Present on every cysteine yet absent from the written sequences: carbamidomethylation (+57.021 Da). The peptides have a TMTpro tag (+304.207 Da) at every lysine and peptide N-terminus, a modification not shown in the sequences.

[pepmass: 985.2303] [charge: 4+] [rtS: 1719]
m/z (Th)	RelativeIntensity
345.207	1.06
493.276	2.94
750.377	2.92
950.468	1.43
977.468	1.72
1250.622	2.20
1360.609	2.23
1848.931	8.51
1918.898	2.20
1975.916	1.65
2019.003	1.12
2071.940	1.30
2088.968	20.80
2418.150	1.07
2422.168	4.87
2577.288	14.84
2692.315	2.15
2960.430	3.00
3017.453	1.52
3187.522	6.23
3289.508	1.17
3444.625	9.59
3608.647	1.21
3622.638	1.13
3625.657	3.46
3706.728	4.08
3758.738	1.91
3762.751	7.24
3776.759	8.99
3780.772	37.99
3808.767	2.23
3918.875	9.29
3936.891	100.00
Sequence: GMP(ox)GSP(ox)GGPGNDGKP(ox)GPP(ox)GSQGESGRP(ox)GP(ox)PGPSGPR
Conf.: 30%
Also possible: GM(ox)PGSP(ox)GGPGNDGKP(ox)GPP(ox)GSQGESGRP(ox)GPP(ox)GPSGPR (5%); none of these (65%)
Neutral mass: 3936.892 Da
Peak assignments for the leading candidate: 493.28 -> b2, 750.38 -> b5, 950.47 -> y10, 977.47 -> b8, 1250.62 -> y13, 1360.61 -> b12, 1918.90 -> y20, 1975.92 -> y21, 2071.94 -> y22-NH3, 2088.97 -> y22

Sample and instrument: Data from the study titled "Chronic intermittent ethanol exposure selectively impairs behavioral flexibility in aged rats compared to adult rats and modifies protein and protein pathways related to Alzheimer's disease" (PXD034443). The specimen is from Rattus norvegicus. Sample details: material: hippocampus; time: young adult (8 weeks old at start); tmt mix: ethanol gavage and water gavage rats; fraction: 24. The digestion used trypsin. Spectra were acquired on Q Exactive HF.